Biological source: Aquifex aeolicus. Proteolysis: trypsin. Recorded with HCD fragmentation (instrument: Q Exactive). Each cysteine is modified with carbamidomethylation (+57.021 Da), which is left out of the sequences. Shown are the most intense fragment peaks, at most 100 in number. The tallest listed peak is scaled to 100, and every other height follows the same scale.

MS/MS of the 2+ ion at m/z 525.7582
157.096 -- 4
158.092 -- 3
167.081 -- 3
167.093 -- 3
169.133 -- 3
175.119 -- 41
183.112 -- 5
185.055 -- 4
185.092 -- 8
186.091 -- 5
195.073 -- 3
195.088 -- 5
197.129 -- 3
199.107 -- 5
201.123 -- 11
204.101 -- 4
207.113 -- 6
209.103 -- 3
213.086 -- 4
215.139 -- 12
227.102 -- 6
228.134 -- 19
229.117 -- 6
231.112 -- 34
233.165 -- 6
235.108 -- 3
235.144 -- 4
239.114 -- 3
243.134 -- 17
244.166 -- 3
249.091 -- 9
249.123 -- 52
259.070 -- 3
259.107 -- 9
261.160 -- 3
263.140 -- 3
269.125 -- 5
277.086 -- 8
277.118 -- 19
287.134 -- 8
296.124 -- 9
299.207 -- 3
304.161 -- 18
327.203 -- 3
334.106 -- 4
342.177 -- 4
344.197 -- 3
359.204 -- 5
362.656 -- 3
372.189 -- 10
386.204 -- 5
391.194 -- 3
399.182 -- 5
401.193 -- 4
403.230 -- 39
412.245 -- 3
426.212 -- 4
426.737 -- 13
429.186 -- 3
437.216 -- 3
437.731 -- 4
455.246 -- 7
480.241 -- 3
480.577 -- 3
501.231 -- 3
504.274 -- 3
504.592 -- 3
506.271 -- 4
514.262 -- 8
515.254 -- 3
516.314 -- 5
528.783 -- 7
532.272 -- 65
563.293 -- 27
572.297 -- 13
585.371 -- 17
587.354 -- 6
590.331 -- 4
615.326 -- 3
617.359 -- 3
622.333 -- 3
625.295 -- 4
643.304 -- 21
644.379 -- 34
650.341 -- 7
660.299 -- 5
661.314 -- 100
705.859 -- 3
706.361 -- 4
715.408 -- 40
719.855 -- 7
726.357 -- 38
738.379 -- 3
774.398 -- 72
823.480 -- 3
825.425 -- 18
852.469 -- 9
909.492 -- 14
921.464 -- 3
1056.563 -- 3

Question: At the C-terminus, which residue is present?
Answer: R, that is, arginine.

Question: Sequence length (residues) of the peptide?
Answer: The peptide is 8 residues long.

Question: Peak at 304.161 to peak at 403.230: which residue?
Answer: The residue matching the gap of 99.069 is valine (V), residue mass 99.068.

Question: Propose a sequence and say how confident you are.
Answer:
#1 EFLEEVER | almost certain, 99%

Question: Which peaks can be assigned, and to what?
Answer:
175.12 y1
304.16 y2
403.23 y3
532.27 y4
661.31 y5
774.40 y6
921.46 y7
277.12 b2
158.09 y1-NH3
287.13 y2-NH3
386.20 y3-NH3
514.26 y4-H2O
643.30 y5-H2O
259.11 b2-H2O
372.19 b3-H2O
501.23 b4-H2O
249.12 a2
201.12 int EV-CO
215.14 int LE-CO
229.12 int EV
233.17 int FL-CO
243.13 int LE
261.16 int FL